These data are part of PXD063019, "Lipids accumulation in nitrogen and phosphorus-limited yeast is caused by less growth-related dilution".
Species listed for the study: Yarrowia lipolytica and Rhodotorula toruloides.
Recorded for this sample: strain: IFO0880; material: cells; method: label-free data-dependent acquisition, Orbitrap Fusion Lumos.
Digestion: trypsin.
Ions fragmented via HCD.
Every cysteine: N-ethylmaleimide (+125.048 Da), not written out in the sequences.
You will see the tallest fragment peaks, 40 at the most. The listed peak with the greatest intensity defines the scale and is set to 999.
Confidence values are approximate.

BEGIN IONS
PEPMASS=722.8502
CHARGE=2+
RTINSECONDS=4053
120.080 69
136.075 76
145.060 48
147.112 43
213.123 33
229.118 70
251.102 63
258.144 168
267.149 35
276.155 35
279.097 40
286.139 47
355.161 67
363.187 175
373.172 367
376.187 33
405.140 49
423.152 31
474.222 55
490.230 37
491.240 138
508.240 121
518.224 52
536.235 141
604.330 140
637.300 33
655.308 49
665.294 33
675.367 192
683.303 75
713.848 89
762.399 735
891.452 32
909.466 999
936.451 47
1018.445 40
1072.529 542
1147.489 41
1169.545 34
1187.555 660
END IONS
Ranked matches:
* SGLDYFSALQSEK (very high)
Precursor mass error: -1.6 ppm
Cleavages seen: 11 of 12
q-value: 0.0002
Neutral mass: 1443.686 Da
Order not fixed by the main ion series: S1-G2
Peak annotations: imm(F) = 120.080 | imm(Y) = 136.075 | b2 = 145.060 | y1 = 147.112 | int(LD) = 229.118 | int(DY-CO) = 251.102 | b3 = 258.144 | y2 = 276.155 | int(DY) = 279.097 | int(GLD) = 286.139 | b4-H2O = 355.161 | y3 = 363.187 | b4 = 373.172 | y4-NH3 = 474.222 | y4 = 491.240 | a5 = 508.240 | b5-H2O = 518.224 | b5 = 536.235 | y5 = 604.330 | a6 = 655.308 | b6-H2O = 665.294 | y6 = 675.367 | b6 = 683.303 | p-H2O(2+) = 713.848 | y7 = 762.399 | y8-H2O = 891.452 | y8 = 909.466 | b9-H2O = 936.451 | y9 = 1072.529 | b11 = 1169.545 | y10 = 1187.555